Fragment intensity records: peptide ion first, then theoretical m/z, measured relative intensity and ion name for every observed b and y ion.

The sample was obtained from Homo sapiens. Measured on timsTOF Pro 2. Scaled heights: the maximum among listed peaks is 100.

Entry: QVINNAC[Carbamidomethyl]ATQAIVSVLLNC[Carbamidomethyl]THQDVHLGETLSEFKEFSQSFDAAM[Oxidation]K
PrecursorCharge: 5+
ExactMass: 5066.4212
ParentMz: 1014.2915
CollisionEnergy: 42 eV
mz_values: [341.218, 436.222, 551.249, 569.304, 640.341, 800.372, 871.409, 913.408, 972.457, 991.464, 1000.440, 1141.038, 1154.580, 1171.552, 1209.568, 1259.102, 1276.551, 1284.636, 1543.761]
intensity_values: [69, 41, 100, 65, 44, 42, 33, 13, 26, 34, 54, 78, 46, 59, 42, 14, 44, 23, 43]
ann: ["b3", "y4", "y5", "b5", "b6", "b7", "b8", "y8", "b9", "y17++", "y9", "y20++", "b21++", "b11", "y21++", "y22++", "y11", "b12", "b28++"]

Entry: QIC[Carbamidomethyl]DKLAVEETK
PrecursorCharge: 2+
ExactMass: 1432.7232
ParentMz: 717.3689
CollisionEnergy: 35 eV
mz_values: [242.150, 402.181, 506.246, 645.302, 676.351, 789.435, 829.424, 917.530, 928.492, 1032.557, 1057.535, 1186.577, 1192.588]
intensity_values: [60, 78, 100, 49, 53, 34, 66, 60, 66, 17, 7, 35, 34]
ann: ["b2", "b3", "y4", "b5", "y6", "y7", "b7", "y8", "b8", "y9", "b9", "b10", "y10"]

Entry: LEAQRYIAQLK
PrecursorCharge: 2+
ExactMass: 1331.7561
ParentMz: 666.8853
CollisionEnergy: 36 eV
mz_values: [260.197, 388.255, 459.293, 598.331, 735.440, 874.478, 891.541, 945.515, 1073.574, 1090.637, 1186.658]
intensity_values: [100, 35, 74, 13, 40, 46, 25, 75, 45, 24, 40]
ann: ["y2", "y3", "y4", "b5", "y6", "b7", "y7", "b8", "b9", "y9", "b10"]

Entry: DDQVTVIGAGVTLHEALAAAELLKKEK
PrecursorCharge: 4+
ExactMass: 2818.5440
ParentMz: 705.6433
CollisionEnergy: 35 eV
mz_values: [231.061, 359.120, 404.250, 444.282, 458.188, 559.236, 645.429, 658.304, 758.513, 775.949, 883.015, 887.556, 932.549, 958.593, 961.060, 1025.089, 1029.630, 1081.631, 1131.165, 1284.789]
intensity_values: [40, 100, 41, 65, 68, 45, 48, 30, 26, 70, 56, 54, 40, 40, 99, 82, 51, 54, 42, 44]
ann: ["b2", "b3", "y3", "y7++", "b4", "b5", "y5", "b6", "y6", "y14++", "y16++", "y7", "y17++", "y8", "y18++", "y20++", "y9", "y21++", "y22++", "y12"]

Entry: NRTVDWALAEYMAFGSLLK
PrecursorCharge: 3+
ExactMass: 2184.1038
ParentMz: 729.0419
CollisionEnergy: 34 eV
mz_values: [386.690, 460.313, 478.751, 514.270, 515.276, 517.334, 578.791, 579.797, 586.294, 660.323, 664.403, 735.440, 761.361, 772.374, 843.411, 866.480, 956.495, 1027.532, 1029.544, 1156.575, 1158.586, 1229.623, 1319.638, 1342.708]
intensity_values: [31, 35, 59, 62, 27, 37, 3, 45, 50, 48, 29, 22, 23, 25, 100, 31, 9, 21, 39, 13, 39, 13, 26, 18]
ann: ["b6++", "y4", "b8++", "b9++", "y9++", "y5", "b10++", "y10++", "b5", "b11++", "y6", "y7", "b13++", "b6", "b7", "y8", "b8", "b9", "y9", "b10", "y10", "y11", "b11", "y12"]

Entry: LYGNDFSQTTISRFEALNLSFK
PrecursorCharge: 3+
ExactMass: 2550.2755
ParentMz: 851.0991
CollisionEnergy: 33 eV
mz_values: [277.155, 334.176, 448.219, 494.297, 563.246, 656.356, 710.314, 712.898, 742.362, 763.422, 792.461, 797.346, 813.946, 877.975, 880.418, 921.491, 921.504, 925.405, 995.026, 1026.453, 1052.539, 1109.561, 1127.500, 1129.558, 1138.071, 1219.603, 1224.674, 1240.584]
intensity_values: [33, 23, 34, 23, 100, 32, 29, 55, 61, 28, 49, 42, 34, 11, 49, 43, 51, 25, 29, 43, 41, 44, 22, 30, 54, 40, 4, 35]
ann: ["b2", "b3", "b4", "y4", "b5", "y11++", "b6", "y12++", "b13++", "y13++", "y7", "b7", "y14++", "y15++", "b15++", "y16++", "y8", "b8", "y17++", "b9", "y18++", "y19++", "b10", "b20++", "y20++", "y21++", "y10", "b11"]

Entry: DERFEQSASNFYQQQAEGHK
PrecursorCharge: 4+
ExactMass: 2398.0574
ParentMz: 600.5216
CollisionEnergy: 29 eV
mz_values: [341.193, 399.199, 401.178, 446.693, 463.228, 470.236, 525.728, 541.273, 544.760, 548.246, 618.294, 656.284, 669.331, 675.315, 677.289, 718.831, 754.350, 797.390, 797.866, 805.348, 892.380, 925.449, 963.417, 965.422, 1088.512, 1235.580]
intensity_values: [44, 72, 5, 48, 56, 60, 63, 51, 100, 35, 76, 53, 56, 48, 45, 66, 57, 63, 63, 50, 49, 42, 58, 41, 43, 28]
ann: ["y3", "y7++", "b3", "b7++", "y8++", "y4", "b9++", "y5", "y9++", "b4", "y10++", "b11++", "y6", "y11++", "b5", "y12++", "y13++", "y7", "y14++", "b6", "b7", "y8", "b8", "b16++", "y9", "y10"]

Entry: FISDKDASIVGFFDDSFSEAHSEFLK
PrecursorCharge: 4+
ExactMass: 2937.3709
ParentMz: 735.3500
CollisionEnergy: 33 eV
mz_values: [260.197, 261.160, 407.265, 432.709, 463.219, 480.743, 489.251, 524.259, 536.308, 538.785, 567.295, 597.793, 623.340, 641.309, 698.823, 706.341, 756.336, 760.399, 777.378, 829.870, 831.436, 864.410, 903.404, 931.915, 946.441, 960.479, 977.494, 981.449, 1037.991, 1047.510, 1076.562, 1081.507, 1133.584, 1174.540, 1194.579, 1238.587, 1281.611, 1511.665]
intensity_values: [29, 30, 24, 34, 19, 6, 27, 29, 14, 30, 43, 15, 47, 28, 41, 38, 53, 16, 28, 81, 18, 89, 62, 100, 19, 26, 73, 48, 13, 23, 28, 10, 25, 30, 13, 15, 20, 9]
ann: ["y2", "b2", "y3", "b8++", "b4", "y8++", "b9++", "y9++", "y4", "b10++", "b11++", "y10++", "y5", "y11++", "y12++", "b6", "y13++", "y6", "b7", "y14++", "y7", "b8", "y15++", "y16++", "b17++", "y8", "b9", "y17++", "y18++", "y9", "b10", "y19++", "b11", "y21++", "y10", "y22++", "y11", "y13"]

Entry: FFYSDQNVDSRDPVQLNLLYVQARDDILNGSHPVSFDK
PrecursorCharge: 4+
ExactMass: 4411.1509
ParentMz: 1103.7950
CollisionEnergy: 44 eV
mz_values: [295.144, 545.239, 692.361, 829.420, 885.942, 899.905, 916.452, 949.971, 999.506, 1001.436, 1070.011, 1081.037, 1087.517, 1126.553, 1137.579, 1194.121, 1203.495, 1251.143, 1307.685, 1313.685, 1371.714, 1474.623, 1663.328]
intensity_values: [86, 25, 46, 39, 65, 42, 20, 76, 35, 33, 33, 70, 50, 70, 70, 59, 52, 100, 63, 29, 17, 38, 42]
ann: ["b2", "b4", "y6", "y7", "y16++", "b15++", "y8", "y17++", "y18++", "b8", "b18++", "y19++", "y10", "b19++", "y20++", "y21++", "b10", "y22++", "y23++", "y12", "y24++", "b12", "b28++"]

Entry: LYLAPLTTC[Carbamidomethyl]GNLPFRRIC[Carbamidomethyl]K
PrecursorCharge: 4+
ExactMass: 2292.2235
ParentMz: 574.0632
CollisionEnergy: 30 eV
mz_values: [277.155, 461.276, 630.853, 671.413, 710.869, 761.393, 811.916, 952.503]
intensity_values: [76, 55, 66, 58, 19, 100, 73, 75]
ann: ["b2", "b4", "y10++", "b6", "y11++", "y12++", "y13++", "y16++"]

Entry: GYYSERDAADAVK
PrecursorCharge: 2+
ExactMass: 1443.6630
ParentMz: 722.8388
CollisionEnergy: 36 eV
mz_values: [317.218, 384.155, 574.320, 871.358, 942.395, 974.490, 1013.432, 1128.459, 1199.496, 1224.585, 1298.565]
intensity_values: [100, 53, 59, 36, 56, 55, 65, 59, 34, 65, 52]
ann: ["y3", "b3", "y6", "b7", "b8", "y9", "b9", "b10", "b11", "y11", "b12"]